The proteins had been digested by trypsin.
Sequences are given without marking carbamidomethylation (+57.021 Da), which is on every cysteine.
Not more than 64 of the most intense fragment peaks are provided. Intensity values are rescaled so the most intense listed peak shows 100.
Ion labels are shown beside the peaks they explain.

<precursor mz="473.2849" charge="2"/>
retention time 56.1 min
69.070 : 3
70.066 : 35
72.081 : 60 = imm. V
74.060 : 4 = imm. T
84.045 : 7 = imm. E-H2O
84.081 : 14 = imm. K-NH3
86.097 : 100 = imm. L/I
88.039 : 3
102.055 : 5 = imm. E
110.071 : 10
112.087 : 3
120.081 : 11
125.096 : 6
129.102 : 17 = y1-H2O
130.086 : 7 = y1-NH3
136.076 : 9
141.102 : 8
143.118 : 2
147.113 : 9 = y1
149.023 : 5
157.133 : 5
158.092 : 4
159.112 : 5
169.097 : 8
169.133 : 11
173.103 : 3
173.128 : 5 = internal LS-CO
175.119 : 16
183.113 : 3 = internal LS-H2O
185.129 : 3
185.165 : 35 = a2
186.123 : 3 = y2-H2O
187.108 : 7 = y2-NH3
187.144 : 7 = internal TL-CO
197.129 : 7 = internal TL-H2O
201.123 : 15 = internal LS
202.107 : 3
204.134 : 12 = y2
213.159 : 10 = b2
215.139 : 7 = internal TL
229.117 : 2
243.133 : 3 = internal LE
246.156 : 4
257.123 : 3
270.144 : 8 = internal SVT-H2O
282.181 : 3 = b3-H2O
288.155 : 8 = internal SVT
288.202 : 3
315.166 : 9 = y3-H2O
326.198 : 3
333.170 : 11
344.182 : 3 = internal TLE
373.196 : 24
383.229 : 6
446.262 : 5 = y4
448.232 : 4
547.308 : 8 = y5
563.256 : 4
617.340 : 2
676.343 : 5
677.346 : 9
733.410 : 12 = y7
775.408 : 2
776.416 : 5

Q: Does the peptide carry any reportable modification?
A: None to report.

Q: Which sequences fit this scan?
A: VLSVTLEGK
Match probability: 0.99
Probably co-isolated: APVIDCLR, charge 2, m/z 472.25; its peaks: b2 169.10, y1 175.12, y2 288.20, y3 448.23, y4 563.26, y5 676.34, y6 775.41